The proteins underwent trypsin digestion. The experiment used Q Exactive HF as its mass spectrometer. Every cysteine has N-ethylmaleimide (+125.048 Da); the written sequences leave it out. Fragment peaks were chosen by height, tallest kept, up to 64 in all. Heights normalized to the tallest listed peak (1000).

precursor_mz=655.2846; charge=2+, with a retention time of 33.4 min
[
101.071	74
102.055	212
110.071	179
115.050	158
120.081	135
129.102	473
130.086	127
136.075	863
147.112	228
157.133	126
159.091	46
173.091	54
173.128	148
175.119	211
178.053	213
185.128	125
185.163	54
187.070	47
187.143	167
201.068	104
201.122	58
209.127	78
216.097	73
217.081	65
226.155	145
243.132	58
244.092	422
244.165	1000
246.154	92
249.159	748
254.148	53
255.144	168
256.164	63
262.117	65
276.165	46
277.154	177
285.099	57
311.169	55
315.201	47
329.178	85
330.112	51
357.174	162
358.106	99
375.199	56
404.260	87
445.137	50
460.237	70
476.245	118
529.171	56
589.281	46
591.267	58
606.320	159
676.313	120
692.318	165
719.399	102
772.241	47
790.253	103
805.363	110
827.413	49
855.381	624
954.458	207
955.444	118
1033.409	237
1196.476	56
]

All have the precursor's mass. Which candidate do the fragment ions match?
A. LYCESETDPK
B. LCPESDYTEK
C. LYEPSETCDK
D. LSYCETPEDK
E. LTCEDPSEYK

Option A, LYCESETDPK. b and y ion matches: 9 for A, 2 for B, 4 for C, 4 for D and 2 for E.

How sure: 0.99
Peak labels:
  244.165 y2
  136.075 immonium Y
  249.159 a2
  129.102 y1-H2O
  1033.409 y8
  147.112 y1
  102.055 immonium E
  277.154 b2
  226.155 y2-H2O
  130.086 y1-NH3
  676.313 y6
  805.363 y7
  460.237 y4
  1196.476 y9
  445.137 internal CES
  589.281 y5